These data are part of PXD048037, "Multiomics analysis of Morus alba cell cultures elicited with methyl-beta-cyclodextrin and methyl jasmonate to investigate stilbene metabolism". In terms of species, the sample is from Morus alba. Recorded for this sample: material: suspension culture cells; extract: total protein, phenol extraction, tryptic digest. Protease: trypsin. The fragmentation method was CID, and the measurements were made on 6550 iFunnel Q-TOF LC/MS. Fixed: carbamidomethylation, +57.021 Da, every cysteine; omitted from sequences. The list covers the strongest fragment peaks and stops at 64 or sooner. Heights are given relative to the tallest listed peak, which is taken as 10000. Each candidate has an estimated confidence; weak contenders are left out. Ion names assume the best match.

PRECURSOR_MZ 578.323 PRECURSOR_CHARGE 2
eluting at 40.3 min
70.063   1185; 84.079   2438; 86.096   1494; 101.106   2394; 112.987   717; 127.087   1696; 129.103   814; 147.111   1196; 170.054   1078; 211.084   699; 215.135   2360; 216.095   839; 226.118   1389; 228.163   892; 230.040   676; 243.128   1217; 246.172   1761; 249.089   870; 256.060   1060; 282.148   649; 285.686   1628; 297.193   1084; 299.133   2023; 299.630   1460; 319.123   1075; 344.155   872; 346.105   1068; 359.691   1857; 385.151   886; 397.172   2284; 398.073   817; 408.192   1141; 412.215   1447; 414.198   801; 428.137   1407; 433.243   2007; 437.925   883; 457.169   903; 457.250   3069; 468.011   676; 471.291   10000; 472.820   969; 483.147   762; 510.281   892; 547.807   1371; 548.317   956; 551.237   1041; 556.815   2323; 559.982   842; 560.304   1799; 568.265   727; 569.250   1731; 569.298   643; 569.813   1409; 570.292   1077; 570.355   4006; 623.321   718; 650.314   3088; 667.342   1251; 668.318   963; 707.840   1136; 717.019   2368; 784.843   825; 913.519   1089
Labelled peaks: 70.06 -> immonium P, 84.08 -> immonium K-NH3, 86.10 -> immonium L/I, 101.11 -> immonium K, 129.10 -> y1-H2O, 147.11 -> y1, 215.14 -> a2, 226.12 -> int. PGA, 243.13 -> b2, 282.15 -> b3-H2O, 285.69 -> y6^2+, 344.16 -> int. GDK(+43.01), 397.17 -> b4-H2O, 457.25 -> y9^2+, 471.29 -> y5, 568.27 -> b5-H2O, 569.25 -> b5-NH3, 569.81 -> prec-NH3^2+, 570.36 -> y6, 667.34 -> b6-H2O, 668.32 -> b6-NH3, 913.52 -> y9
Interpretation: ELGDK(+43.01)VPGAVK
P(correct): 0.40
Alternatives: another sequence or form (0.60)
Measured neutral mass: 1154.631 Da